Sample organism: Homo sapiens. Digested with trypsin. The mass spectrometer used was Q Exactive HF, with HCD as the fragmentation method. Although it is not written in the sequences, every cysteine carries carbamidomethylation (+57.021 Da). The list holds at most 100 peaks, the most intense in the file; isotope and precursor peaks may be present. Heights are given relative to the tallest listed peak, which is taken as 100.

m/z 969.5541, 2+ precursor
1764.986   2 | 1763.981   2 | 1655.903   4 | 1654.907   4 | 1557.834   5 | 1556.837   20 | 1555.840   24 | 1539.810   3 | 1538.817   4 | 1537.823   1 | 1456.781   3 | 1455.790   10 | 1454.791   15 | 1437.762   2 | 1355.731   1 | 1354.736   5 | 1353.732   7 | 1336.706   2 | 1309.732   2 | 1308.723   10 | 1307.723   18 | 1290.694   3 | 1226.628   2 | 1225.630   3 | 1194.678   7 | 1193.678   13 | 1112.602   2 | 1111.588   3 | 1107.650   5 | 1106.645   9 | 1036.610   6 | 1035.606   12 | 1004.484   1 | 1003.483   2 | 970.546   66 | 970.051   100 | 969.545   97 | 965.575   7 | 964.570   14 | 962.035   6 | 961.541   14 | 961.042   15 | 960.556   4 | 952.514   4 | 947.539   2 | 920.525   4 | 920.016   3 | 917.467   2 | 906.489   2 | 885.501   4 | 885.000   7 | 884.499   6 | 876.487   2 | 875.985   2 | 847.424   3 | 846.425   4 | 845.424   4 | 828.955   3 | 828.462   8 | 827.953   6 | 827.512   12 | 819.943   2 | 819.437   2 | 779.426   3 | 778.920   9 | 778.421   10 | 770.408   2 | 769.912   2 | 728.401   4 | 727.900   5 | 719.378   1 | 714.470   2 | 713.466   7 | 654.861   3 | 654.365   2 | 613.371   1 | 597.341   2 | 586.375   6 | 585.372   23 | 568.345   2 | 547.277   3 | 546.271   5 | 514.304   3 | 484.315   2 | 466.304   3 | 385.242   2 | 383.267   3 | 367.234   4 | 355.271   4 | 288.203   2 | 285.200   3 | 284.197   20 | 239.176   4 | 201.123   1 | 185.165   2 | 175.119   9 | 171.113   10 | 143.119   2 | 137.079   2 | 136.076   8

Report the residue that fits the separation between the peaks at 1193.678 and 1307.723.
Subtraction gives 114.045, which matches the residue mass of asparagine (N) (114.043).

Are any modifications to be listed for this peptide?
None.

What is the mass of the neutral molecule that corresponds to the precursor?
1937.094 Da, from (m/z − 1.00728) × 2.

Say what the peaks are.
precursor++ 13C at 970.051; precursor++ at 969.545; precursor++ 13C2 at 970.546; y14 at 1555.840; y5 at 585.372; b3 at 284.197; y14 13C at 1556.837; y12 at 1307.723; precursor-NH3++ at 961.042; y13 at 1454.791; precursor-NH3++ 13C at 961.541; y8 at 964.570; y11 at 1193.678; y9 at 1035.606; y7 at 827.512; y13 13C at 1455.790; y14++ at 778.421; y12 13C at 1308.723; b2 at 171.113; y1 at 175.119; y14++ 13C at 778.920; y10 at 1106.645; y15++ 13C at 828.462; y16++ 13C at 885.000; y6 at 713.466; b13 at 1353.732; y11 13C at 1194.678; y8 13C at 965.575; y15++ at 827.953; y9 13C at 1036.610; y5 13C at 586.375; y16++ at 884.499; precursor-NH3++ 13C2 at 962.035; b13 13C at 1354.736; y10 13C at 1107.650; y14 13C2 at 1557.834; y13++ at 727.900; precursor-H2O++ at 960.556; y15 at 1654.907; y14-NH3 at 1538.817; y13++ 13C at 728.401; y17++ 13C at 920.525; a4 at 355.271; y15 13C at 1655.903; y16++ 13C2 at 885.501; b4 at 383.267; b12 at 1225.630; y17++ at 920.016; y14++ 13C2 at 779.426; y14-NH3 13C at 1539.810; b11 at 1111.588; y12-NH3 at 1290.694; y13 13C2 at 1456.781; b5-H2O at 466.304; b3 13C at 285.200; y12++ 13C at 654.861; b12 13C at 1226.628; b17 13C at 1764.986; y12++ at 654.365; y12 13C2 at 1309.732; y6 13C at 714.470; b5 at 484.315; y14-NH3++ at 769.912; y13-NH3 at 1437.762; b17 at 1763.981; ALVT internal at 385.242; y14-NH3++ 13C at 770.408; a2 at 143.119; y16-NH3++ at 875.985; b13-NH3 at 1336.706; y16-NH3++ 13C at 876.487; y11++ at 597.341; y5-NH3 at 568.345; y15-NH3++ 13C at 819.943; y2 at 288.203; y15-NH3++ at 819.437; y8-NH3 at 947.539; VT internal at 201.123; b6-H2O at 613.371; b15 at 1537.823; b13 13C2 at 1355.731; y13-NH3++ at 719.378

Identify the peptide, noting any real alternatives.
VALVTFNSAAHNKPSLIR
Posterior probability: 0.99
Other candidates: nothing close

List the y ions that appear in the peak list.
y1, y2, y5, y6, y7, y8, y9, y10, y11, y12, y13, y14, y15, y16 and y17.

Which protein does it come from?
Cullin-associated NEDD8-dissociated protein 1 (CAND1, Q86VP6), residues 1025 to 1042.

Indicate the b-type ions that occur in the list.
b2, b3, b4, b5, b11, b12, b13, b15 and b17.

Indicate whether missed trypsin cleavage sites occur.
None present.